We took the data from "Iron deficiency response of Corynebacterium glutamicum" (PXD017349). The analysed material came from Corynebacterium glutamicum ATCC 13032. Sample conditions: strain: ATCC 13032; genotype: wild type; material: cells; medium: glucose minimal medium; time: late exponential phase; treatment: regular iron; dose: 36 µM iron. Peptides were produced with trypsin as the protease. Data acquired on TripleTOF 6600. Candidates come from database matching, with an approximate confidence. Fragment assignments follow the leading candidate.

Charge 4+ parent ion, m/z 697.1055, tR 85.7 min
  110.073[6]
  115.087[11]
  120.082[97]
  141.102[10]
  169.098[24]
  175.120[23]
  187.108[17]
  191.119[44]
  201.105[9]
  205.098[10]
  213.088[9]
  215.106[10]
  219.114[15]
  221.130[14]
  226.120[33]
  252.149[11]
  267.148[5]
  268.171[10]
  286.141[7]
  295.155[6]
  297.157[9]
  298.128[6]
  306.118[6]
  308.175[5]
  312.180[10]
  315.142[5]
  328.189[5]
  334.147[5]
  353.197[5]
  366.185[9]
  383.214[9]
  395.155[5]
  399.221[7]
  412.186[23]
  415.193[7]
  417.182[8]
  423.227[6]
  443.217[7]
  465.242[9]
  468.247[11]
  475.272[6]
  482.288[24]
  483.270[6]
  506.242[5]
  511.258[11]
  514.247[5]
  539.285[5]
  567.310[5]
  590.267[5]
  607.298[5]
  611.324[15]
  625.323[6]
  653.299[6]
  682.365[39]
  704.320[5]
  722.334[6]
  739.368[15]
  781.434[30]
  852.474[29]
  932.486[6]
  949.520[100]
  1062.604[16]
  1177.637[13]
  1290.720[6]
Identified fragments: Imm-H = 110.073, Imm-F = 120.082, internal PA-CO = 141.102, internal PA = 169.098, y1+ = 175.120, internal DV-CO = 187.108, a2+ = 191.119, b2-H2O+ = 201.105, internal FG = 205.098, internal DV = 215.106, b2+ = 219.114, internal PQ = 226.120, internal ADV = 286.141, y2-NH3+ = 295.155, y5-H2O++ = 297.157, internal VAH = 308.175, y2+ = 312.180, internal DVL = 328.189, b3+ = 366.185, y3+ = 383.214, internal PQAD = 412.186, internal DVLD = 443.217, internal PAVAE = 468.247, y9++ = 475.272, y4+ = 482.288, y5+ = 611.324, b6+ = 653.299, y6+ = 682.365, y7+ = 781.434, y8+ = 852.474, y9-NH3+ = 932.486, y9+ = 949.520, y10+ = 1062.604, y11+ = 1177.637, y12+ = 1290.720
Candidate: AFFGETFANPQADVLDIPAVAEVAHR
Posterior probability: 0.99
Competing matches: none in contention
Molecular formula: C127H189N33O38
Calculated mass: 2784.3871 Da
Mass error: +2.1 ppm
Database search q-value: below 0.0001
Measured neutral mass: 2784.393 Da
Stretches of unproven order: A1-F2, G4-T6, F7-V14